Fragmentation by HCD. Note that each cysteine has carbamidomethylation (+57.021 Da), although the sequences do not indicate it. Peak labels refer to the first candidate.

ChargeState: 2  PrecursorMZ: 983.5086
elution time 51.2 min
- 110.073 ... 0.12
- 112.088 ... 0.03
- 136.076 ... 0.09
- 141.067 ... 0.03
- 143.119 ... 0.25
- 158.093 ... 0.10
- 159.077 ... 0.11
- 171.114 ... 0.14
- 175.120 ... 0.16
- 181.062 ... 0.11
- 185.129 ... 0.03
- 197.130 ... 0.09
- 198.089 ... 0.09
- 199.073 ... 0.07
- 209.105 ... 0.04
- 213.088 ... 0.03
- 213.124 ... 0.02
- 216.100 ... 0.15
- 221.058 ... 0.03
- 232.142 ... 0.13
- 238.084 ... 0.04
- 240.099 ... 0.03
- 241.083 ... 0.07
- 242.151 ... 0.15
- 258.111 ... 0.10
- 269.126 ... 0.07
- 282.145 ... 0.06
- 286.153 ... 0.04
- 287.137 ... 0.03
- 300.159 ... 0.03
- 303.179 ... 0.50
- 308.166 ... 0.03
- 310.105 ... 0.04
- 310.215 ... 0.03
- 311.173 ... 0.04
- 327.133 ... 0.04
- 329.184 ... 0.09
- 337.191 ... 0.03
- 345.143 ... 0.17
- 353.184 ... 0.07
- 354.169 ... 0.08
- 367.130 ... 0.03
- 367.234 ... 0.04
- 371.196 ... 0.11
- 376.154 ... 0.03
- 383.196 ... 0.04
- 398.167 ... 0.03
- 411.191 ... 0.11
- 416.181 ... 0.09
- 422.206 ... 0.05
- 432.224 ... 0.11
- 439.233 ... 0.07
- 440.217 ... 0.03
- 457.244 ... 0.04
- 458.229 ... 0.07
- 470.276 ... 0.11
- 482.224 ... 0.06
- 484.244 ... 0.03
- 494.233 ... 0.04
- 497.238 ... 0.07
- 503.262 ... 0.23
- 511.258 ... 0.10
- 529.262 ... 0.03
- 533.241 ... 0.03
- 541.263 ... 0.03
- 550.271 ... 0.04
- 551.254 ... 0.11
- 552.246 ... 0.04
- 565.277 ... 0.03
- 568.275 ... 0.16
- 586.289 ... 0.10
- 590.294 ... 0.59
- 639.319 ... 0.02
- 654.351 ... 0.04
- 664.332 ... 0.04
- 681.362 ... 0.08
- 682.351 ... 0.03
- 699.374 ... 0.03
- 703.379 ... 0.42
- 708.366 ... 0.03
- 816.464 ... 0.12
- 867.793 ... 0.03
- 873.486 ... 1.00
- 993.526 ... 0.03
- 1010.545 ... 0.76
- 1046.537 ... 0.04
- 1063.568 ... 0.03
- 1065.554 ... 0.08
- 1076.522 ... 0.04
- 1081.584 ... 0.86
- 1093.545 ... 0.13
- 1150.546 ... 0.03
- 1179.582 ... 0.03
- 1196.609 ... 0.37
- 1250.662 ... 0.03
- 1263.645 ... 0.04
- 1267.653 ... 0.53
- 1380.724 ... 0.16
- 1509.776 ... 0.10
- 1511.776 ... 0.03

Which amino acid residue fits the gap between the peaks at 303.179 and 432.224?
The spacing comes out at 129.045. That corresponds to glutamate (E), residue mass 129.043.

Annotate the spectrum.
175.120 [y1]; 232.142 [y2]; 303.179 [y3]; 432.224 [y4]; 503.262 [y5]; 590.294 [y6]; 703.379 [y7]; 816.464 [y8]; 873.486 [y9]; 1010.545 [y10]; 1081.584 [y11]; 1196.609 [y12]; 1267.653 [y13]; 1380.724 [y14]; 1509.776 [y15]; 171.114 [b2]; 242.151 [b3]; 329.184 [b4]; 457.244 [b5]; 586.289 [b6]; 699.374 [b7]; 1093.545 [b11]; 1263.645 [b13]; 158.093 [y1-NH3]; 286.153 [y3-NH3]; 993.526 [y10-NH3]; 1063.568 [y11-H2O]; 1179.582 [y12-NH3]; 311.173 [b4-H2O]; 439.233 [b5-H2O]; 440.217 [b5-NH3]; 568.275 [b6-H2O]; 681.362 [b7-H2O]; 682.351 [b7-NH3]; 143.119 [a2]; 141.067 [int(AS-H2O)]; 159.077 [int(AS)]; 185.129 [int(LA)]; 198.089 [int(SQ-H2O)]; 209.105 [int(AH)]; 216.100 [int(SQ)]; 240.099 [int(QE-H2O)]; 258.111 [int(QE)]; 269.126 [int(ASQ-H2O)]; 287.137 [int(ASQ)]; 300.159 [int(IAD)]; 327.133 [int(SQE-H2O)]; 345.143 [int(SQE)]; 353.184 [int(QEI-H2O)]; 371.196 [int(QEI)]; 416.181 [int(ASQE)]; 458.229 [int(SQEI)]; 110.073 [imm H]; 112.088 [imm R-NH3]

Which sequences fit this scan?
GLASQEIADAHGLLSAEAGR
Confidence: 0.99
Could also be: n/a

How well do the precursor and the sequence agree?
Error +5.6 ppm vs. calculated m/z 983.5031.

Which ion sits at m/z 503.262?
The ion y5 gives the peak at m/z 503.262; it corresponds to the last 5 residues (AEAGR), charge 1+.